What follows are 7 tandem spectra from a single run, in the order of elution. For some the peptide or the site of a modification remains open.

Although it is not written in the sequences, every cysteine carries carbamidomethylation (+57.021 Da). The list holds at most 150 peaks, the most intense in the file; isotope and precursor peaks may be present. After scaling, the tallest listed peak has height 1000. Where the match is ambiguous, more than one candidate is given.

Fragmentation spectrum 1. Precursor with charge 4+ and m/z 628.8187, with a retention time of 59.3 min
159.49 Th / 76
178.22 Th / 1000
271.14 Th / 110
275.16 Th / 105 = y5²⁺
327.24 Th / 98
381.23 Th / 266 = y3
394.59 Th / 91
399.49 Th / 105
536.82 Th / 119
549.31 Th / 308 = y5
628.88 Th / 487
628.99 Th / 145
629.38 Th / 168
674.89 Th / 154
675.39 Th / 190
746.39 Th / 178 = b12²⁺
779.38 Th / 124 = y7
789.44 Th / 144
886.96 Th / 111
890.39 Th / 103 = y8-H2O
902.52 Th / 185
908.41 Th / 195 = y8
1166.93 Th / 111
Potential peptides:
1. LK[GG]TLHPLLEDGCIEDDPAPHK (prob. 0.90)
Source protein: E3 ubiquitin-protein ligase RNF213 (RNF213, Q63HN8)

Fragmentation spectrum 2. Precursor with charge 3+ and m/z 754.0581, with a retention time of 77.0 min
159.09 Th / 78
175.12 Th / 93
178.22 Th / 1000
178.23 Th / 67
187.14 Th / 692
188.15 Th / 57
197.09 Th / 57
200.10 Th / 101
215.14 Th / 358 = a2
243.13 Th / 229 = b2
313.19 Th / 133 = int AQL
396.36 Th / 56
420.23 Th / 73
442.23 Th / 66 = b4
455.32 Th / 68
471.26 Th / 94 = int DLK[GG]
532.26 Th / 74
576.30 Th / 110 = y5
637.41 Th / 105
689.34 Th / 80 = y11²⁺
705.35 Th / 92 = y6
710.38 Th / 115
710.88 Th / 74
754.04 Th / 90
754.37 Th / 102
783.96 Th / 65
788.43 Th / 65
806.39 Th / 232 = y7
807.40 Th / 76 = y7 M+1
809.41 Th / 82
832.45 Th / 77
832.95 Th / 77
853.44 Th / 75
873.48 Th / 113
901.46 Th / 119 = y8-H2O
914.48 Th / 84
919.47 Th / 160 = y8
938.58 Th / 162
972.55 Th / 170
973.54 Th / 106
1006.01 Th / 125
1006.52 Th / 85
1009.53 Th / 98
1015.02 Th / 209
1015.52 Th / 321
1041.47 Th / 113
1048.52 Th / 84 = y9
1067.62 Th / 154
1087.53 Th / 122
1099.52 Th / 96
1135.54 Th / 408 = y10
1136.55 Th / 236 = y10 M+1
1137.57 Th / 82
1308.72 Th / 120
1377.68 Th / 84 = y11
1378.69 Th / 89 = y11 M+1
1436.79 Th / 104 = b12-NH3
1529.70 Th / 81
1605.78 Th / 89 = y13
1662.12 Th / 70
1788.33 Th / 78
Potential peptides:
1. LEAQLVDLK[GG]SELTETQAEK picked at isotope +1 (prob. 0.65)
2. LEAQ[Deamidated]LVDLK[GG]SELTETQAEK (prob. 0.25)
A deamidated peptide is hard to tell from a heavier isotope of the unmodified one.
Source protein: Golgi-associated PDZ and coiled-coil motif-containing protein (GOPC, Q9HD26)

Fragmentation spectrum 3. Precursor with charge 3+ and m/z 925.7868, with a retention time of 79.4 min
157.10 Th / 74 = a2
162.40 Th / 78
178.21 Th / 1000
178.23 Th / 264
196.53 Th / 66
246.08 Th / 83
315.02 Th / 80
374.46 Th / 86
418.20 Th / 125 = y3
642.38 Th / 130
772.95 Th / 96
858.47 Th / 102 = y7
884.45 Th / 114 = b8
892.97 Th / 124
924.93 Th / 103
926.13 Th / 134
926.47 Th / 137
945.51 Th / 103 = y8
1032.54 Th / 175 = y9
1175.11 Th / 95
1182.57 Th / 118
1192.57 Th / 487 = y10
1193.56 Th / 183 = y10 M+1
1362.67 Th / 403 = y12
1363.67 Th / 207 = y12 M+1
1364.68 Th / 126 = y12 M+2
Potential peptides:
1. SPNETELIESAK[GG]GICSSDILVQDR (prob. 0.90)
Source protein: E3 ubiquitin-protein ligase RNF213 (RNF213, Q63HN8)

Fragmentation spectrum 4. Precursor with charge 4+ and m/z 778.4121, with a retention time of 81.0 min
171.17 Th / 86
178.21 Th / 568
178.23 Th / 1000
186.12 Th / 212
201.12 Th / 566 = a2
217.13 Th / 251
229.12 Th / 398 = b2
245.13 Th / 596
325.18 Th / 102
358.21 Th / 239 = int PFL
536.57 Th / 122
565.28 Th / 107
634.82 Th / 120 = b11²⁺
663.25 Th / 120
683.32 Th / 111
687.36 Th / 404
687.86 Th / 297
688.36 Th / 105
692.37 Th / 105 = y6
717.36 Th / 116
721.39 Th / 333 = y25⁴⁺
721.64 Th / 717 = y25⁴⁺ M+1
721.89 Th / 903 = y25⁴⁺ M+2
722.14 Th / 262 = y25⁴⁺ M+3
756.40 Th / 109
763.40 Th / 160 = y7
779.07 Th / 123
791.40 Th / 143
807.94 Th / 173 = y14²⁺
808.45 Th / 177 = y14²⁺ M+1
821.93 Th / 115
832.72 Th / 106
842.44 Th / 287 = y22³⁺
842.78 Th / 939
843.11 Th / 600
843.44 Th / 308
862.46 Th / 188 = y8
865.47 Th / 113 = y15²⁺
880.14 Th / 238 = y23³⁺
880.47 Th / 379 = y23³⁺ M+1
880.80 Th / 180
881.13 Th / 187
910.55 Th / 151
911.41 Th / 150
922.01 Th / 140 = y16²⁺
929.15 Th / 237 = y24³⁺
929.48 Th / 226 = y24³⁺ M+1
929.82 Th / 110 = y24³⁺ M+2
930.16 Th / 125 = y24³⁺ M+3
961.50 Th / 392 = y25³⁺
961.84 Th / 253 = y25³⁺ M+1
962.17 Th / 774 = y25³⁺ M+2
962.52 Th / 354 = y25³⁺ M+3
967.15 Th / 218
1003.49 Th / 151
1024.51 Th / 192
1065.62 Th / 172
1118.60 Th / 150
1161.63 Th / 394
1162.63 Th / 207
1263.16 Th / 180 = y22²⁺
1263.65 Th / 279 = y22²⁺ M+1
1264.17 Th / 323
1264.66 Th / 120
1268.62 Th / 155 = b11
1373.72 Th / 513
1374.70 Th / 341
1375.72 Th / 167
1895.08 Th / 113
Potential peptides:
1. VEPFLPGHYEVLDLK[GG]PN[Deamidated]GKVASVEMVK (prob. 0.75)
2. another sequence or form (prob. 0.25)

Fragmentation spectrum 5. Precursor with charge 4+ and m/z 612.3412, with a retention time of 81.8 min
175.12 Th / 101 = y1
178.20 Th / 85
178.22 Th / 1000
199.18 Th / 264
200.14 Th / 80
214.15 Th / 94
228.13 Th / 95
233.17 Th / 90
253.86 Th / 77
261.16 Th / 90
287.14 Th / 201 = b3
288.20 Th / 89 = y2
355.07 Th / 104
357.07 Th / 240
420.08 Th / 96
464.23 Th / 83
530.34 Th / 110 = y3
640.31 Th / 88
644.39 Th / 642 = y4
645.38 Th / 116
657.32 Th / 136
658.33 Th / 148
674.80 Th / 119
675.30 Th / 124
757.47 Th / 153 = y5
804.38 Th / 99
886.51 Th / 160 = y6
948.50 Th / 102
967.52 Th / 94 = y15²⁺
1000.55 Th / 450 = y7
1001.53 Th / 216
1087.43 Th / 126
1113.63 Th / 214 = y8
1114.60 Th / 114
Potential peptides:
1. SAQLIASAK[GG]YSVINEINK[GG]IR (prob. 0.75)
2. another sequence or form (prob. 0.25)

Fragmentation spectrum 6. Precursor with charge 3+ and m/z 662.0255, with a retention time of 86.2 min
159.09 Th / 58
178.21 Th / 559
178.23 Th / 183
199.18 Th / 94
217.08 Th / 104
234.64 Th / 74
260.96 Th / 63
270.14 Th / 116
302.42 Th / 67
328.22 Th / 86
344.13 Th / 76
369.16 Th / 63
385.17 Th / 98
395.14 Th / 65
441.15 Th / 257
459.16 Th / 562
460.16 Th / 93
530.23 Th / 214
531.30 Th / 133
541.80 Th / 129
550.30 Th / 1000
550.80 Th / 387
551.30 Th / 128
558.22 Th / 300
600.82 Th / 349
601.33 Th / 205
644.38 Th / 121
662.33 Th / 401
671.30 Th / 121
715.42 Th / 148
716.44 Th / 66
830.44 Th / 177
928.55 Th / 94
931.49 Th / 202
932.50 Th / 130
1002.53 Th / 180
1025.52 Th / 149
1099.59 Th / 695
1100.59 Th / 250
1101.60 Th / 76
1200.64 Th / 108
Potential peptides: no peptide assigned

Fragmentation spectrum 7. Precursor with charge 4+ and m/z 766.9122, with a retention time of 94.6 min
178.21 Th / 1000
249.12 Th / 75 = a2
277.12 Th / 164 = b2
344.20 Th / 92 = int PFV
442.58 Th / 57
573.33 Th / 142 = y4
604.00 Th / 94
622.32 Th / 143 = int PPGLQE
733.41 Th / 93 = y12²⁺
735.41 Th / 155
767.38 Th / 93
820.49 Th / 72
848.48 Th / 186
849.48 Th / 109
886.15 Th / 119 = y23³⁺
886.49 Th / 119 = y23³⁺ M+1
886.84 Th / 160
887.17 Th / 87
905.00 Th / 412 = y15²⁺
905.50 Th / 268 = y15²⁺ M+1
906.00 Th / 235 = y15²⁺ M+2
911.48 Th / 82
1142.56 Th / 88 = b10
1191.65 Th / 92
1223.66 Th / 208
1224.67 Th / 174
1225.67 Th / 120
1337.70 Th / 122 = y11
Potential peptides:
1. EFMPPGLQELIPFVKPAPIEQEPSK[GG]K picked at isotope +1 (prob. 0.85)
2. another sequence or form (prob. 0.15)
Source protein: Serine--tRNA ligase, cytoplasmic (SARS1, P49591)

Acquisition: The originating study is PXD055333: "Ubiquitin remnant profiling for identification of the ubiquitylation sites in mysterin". Taxonomy: Homo sapiens. Conditions of this sample: strain: HEK293T; material: cells; genotype: mysterin ATPase mutant (K2426A/K2775A) overexpression; extract: K-ε-GG ubiquitin remnant peptide enrichment. For digestion, trypsin was used. Data were collected with HCD fragmentation on Orbitrap Fusion Lumos.